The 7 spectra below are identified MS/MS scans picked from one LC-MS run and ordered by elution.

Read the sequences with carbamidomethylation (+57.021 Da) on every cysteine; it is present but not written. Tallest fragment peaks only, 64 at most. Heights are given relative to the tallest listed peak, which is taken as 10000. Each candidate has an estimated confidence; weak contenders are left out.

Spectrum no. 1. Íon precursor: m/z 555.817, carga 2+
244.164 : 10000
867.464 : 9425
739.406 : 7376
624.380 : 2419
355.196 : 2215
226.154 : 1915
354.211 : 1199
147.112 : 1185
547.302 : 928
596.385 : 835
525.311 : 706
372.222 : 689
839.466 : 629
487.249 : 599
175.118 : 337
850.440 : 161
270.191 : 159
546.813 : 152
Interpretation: RLPSAVN[Deamidated]QPK 0.99
Marked peaks:
* 244.164 = y2
* 867.464 = b8
* 739.406 = b7
* 624.380 = b6
* 355.196 = y3-NH3
* 226.154 = y2-H2O
* 354.211 = y3-H2O
* 147.112 = y1
* 547.302 = p-NH3^2+
* 596.385 = a6
* 525.311 = b5
* 372.222 = y3
* 839.466 = a8
* 487.249 = y4
* 850.440 = b8-NH3
* 270.191 = b2
* 546.813 = p-H2O^2+

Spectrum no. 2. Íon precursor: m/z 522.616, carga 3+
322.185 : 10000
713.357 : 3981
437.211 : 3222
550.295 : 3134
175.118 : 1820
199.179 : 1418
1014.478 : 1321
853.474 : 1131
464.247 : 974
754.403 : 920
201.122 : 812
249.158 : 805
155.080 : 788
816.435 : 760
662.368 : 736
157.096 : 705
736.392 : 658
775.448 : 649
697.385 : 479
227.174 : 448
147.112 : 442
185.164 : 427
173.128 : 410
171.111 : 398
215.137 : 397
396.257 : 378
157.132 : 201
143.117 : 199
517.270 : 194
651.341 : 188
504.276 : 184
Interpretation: GVGPLKN[Deamidated]SVYLDFR 0.95
Marked peaks:
* 322.185 = y2
* 713.357 = y5
* 437.211 = y3
* 550.295 = y4
* 175.118 = y1
* 1014.478 = y8
* 853.474 = b9
* 754.403 = b8
* 155.080 = int. GP
* 157.096 = b2
* 736.392 = b8-H2O
* 396.257 = int. GPLK

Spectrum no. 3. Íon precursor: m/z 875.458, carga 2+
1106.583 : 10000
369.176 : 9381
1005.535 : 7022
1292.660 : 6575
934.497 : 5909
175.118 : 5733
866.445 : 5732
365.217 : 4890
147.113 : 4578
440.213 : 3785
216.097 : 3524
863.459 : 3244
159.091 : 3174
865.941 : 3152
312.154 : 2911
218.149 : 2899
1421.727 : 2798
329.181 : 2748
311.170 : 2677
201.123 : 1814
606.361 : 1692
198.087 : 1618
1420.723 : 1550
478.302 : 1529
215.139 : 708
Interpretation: QSLGAWTAAEQGAIFAK selected as M+1 0.99
Marked peaks:
* 1106.583 = y11
* 369.176 = b4-NH3
* 1005.535 = y10
* 1292.660 = y12
* 934.497 = y9
* 866.445 = p-H2O^2+ isotope
* 365.217 = y3
* 147.113 = y1
* 440.213 = b5-NH3
* 216.097 = b2
* 863.459 = y8
* 159.091 = imm. W
* 865.941 = p-H2O^2+
* 312.154 = b3-NH3
* 218.149 = y2
* 1421.727 = y14 isotope
* 329.181 = b3
* 311.170 = b3-H2O
* 201.123 = y2-NH3
* 606.361 = y6
* 198.087 = b2-H2O
* 1420.723 = y14
* 478.302 = y4

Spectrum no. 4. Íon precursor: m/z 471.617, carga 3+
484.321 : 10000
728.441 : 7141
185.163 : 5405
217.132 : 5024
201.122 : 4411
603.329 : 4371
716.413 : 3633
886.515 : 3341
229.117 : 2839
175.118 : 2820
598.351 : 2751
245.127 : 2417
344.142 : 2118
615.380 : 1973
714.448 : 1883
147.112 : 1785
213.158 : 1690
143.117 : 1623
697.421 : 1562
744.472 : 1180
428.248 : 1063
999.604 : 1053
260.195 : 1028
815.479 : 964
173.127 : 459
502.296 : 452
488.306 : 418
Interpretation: VADKLAVIDN[Deamidated]LLK 0.95
Marked peaks:
* 603.329 = y5
* 716.413 = y6
* 886.515 = y8
* 598.351 = b6
* 344.142 = int. IDN[Deamidated]
* 147.112 = y1
* 143.117 = a2
* 697.421 = b7
* 428.248 = int. ADKL
* 999.604 = y9
* 260.195 = y2
* 815.479 = y7
* 488.306 = y4

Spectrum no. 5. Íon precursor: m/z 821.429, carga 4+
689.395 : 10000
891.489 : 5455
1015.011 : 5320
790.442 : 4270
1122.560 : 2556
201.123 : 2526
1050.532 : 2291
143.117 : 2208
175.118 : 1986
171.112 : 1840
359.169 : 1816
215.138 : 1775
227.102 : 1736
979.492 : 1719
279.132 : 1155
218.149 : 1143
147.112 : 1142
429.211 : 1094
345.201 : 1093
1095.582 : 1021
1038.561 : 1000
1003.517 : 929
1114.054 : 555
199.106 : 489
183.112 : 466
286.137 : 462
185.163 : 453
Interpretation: GLDTIALFHNYPHPLGPGGAASGFTTPFNIAK selected as M+1 0.90
Marked peaks:
* 689.395 = y6
* 891.489 = y8
* 1015.011 = b20^2+
* 790.442 = y7
* 1122.560 = b23^2+
* 201.123 = y2-NH3
* 1050.532 = b21^2+
* 143.117 = a2
* 171.112 = b2
* 359.169 = int. PFN
* 215.138 = int. TI
* 979.492 = b19^2+
* 218.149 = y2
* 147.112 = y1
* 345.201 = y6^2+
* 1095.582 = y10
* 1038.561 = y9
* 1114.054 = b23-NH3^2+
* 199.106 = int. TP
* 286.137 = b3

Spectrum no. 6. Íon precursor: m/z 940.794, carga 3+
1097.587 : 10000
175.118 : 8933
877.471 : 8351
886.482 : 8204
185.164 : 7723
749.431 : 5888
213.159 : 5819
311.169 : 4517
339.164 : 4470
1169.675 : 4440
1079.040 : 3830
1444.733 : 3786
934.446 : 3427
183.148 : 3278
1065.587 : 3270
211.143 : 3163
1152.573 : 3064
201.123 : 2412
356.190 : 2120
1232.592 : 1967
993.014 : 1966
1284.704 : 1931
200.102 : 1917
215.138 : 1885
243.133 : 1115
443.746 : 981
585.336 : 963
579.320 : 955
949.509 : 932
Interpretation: QAGVCFGDSGSPLVCN[Deamidated]GLIHGIASFVR selected as M+1 0.90
Marked peaks:
* 175.118 = y1
* 877.471 = y16^2+
* 886.482 = y8
* 185.164 = int. LV-CO
* 749.431 = y7
* 213.159 = int. LV
* 339.164 = b4-NH3
* 1169.675 = y11
* 1079.040 = y21^2+
* 1444.733 = y13
* 934.446 = p-H2O^3+
* 183.148 = int. PL-CO
* 211.143 = int. PL
* 1152.573 = y22^2+
* 356.190 = b4
* 1232.592 = y23^2+
* 993.014 = y19^2+
* 1284.704 = y12
* 200.102 = b2
* 443.746 = y8^2+
* 585.336 = y11^2+
* 579.320 = y5
* 949.509 = y18^2+

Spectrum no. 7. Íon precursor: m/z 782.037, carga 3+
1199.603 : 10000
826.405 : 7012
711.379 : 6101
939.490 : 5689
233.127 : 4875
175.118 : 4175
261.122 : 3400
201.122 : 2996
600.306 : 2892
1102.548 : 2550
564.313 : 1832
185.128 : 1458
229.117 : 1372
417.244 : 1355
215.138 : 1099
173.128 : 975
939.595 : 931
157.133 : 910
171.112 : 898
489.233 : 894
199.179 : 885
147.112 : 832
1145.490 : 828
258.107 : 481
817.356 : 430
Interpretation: LSN[Deamidated]GEVTDAQEPYLDFFLER 0.90
Marked peaks:
* 1199.603 = y9
* 826.405 = y6
* 711.379 = y5
* 939.490 = y7
* 233.127 = int. PY-CO
* 175.118 = y1
* 261.122 = int. PY
* 201.122 = b2
* 600.306 = y9^2+
* 1102.548 = y8
* 564.313 = y4
* 229.117 = int. EV
* 417.244 = y3
* 173.128 = a2
* 489.233 = int. PYLD
* 1145.490 = b11
* 258.107 = int. QE
* 817.356 = b8

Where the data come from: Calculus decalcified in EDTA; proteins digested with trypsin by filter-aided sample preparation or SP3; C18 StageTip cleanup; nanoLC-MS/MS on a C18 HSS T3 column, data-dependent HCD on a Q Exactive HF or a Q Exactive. Experimental condition: organism: Homo sapiens; material: dental calculus (ancient). Digest: trypsin. Analysis was carried out on Q Exactive HF.